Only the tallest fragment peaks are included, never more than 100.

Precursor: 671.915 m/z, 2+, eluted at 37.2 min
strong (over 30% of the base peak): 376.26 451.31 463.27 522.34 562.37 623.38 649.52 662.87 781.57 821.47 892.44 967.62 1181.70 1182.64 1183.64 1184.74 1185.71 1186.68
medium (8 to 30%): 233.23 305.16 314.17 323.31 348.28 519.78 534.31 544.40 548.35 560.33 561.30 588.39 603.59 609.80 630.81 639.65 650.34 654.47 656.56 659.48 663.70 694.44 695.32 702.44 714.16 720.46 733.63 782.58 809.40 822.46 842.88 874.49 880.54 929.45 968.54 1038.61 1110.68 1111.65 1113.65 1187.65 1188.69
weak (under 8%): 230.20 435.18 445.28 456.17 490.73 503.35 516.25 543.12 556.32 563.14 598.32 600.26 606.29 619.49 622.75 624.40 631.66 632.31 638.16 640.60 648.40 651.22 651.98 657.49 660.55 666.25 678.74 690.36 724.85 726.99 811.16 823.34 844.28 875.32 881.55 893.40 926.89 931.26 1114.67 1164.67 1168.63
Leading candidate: [TMTpro]-ASVSATAK[TMTpro], 0.99
Chemical formula: C46[13C]14H105N11[15N]4O18; Backbone bonds with an ion: 7 of 7; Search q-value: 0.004; Measured neutral mass: 1341.815 Da
Ion assignments: {"451.31": "y1+", "522.34": "y2+", "623.38": "y3+", "694.44": "y4+", "781.57": "y5+", "880.54": "y6+", "967.62": "y7+", "376.26": "b1+", "463.27": "b2+", "562.37": "b3+", "649.52": "b4+", "720.46": "b5+", "821.47": "b6+", "892.44": "b7+", "606.29": "y3-NH3+", "445.28": "b2-H2O+", "544.40": "b3-H2O+", "702.44": "b5-H2O+", "874.49": "b7-H2O+", "348.28": "a1+", "534.31": "a3+", "662.87": "prec-H2O++", "624.40": "y3+ 13C", "650.34": "b4+ 13C", "695.32": "y4+ 13C", "782.58": "y5+ 13C", "822.46": "b6+ 13C", "875.32": "b7-H2O+ 13C", "881.55": "y6+ 13C", "893.40": "b7+ 13C", "968.54": "y7+ 13C"}

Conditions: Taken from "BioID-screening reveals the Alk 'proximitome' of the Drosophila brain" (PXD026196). The sample was prepared from Drosophila melanogaster. Sample details: material: larval brain; extract: streptavidin pull-down of biotinylated proteins. Proteins were cut into peptides with trypsin. MS/MS on Orbitrap Fusion Lumos, fragmentation by CID. Fragments were measured at unit resolution, so match them within 0.5 m/z.